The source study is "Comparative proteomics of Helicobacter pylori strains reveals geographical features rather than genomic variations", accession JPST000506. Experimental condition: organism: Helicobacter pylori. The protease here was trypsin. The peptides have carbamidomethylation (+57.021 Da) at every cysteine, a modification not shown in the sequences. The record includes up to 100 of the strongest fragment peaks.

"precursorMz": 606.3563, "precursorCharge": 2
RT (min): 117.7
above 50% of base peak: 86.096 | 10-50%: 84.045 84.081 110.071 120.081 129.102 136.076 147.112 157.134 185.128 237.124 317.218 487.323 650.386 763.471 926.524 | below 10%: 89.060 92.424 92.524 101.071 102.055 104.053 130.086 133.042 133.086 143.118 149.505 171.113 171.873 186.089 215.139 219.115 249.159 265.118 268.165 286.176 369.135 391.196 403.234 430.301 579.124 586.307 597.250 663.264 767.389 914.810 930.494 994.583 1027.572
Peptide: ALTYIYGIGLK
Chance of being right: 99%
Not ruled out: nothing close
Mods: none; Formula: C59H94N12O15; Calculated mass: 1210.6962 Da; Mass error: +1.6 ppm; Bond coverage: 8 of 10; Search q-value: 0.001; Source protein: Small ribosomal subunit protein uS13 (rpsM, P56020); Taxon: Helicobacter pylori; Precursor neutral mass: 1210.698 Da; Specificity: one end was not made by the enzyme; Order taken from the database: A1-L2, G9-L10
Ions assigned:
- immonium L/I, 86.096
- a2+, 157.134
- immonium K-NH3, 84.081
- y1-H2O+, 129.102
- b2+, 185.128
- y7+, 763.471
- y6+, 650.386
- immonium Y, 136.076
- int(TY-CO), 237.124
- y1+, 147.112
- y3+, 317.218
- y5+, 487.323
- y1-NH3+, 130.086
- b3+, 286.176
- int(TY), 265.118
- b3-H2O+, 268.165
- y9+, 1027.572
- int(LT), 215.139
- y4+, 430.301
- int(YGIG), 391.196
- int(GI), 171.113
- int(GI-CO), 143.118